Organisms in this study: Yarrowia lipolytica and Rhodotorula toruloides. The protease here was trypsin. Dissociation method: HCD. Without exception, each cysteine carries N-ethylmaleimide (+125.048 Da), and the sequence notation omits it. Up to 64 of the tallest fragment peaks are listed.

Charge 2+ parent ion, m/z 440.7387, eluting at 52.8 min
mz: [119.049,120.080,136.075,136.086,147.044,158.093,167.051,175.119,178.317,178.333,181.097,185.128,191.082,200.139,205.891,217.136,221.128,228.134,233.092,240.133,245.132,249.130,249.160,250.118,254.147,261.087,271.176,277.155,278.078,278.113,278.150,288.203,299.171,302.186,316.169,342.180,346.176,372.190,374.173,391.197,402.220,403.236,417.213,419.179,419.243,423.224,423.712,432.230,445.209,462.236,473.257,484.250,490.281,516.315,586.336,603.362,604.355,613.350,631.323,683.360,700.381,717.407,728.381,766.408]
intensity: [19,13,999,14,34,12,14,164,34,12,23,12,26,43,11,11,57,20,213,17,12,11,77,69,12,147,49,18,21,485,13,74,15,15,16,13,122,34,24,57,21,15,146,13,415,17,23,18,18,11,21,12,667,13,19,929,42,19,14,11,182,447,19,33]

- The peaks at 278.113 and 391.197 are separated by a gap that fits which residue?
  Measured gap 113.084 versus residue mass 113.084: a match to leucine or isoleucine (L/I).

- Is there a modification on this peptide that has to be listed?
  No, none to report.

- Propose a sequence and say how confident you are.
  1. YNLAMLR (0.99)

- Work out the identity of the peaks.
  136.075	immonium Y
603.362	y5
490.281	y4
278.113	b2
717.407	y6
419.243	y3
700.381	y6-NH3
175.119	y1
261.087	b2-NH3
288.203	y2
250.118	a2
391.197	b3
271.176	y2-NH3
200.139	int NL-CO
374.173	b3-NH3
473.257	y4-NH3
402.220	y3-NH3
228.134	int NL
586.336	y5-NH3
432.230	prec-NH3++
445.209	b4-NH3
316.169	int LAM
299.171	int NLA
302.186	y5++
158.093	y1-NH3
245.132	int ML
185.128	int LA
462.236	b4
217.136	int ML-CO

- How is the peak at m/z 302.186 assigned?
  m/z 302.186: y5++, the last 5 residues (LAMLR), charge 2+.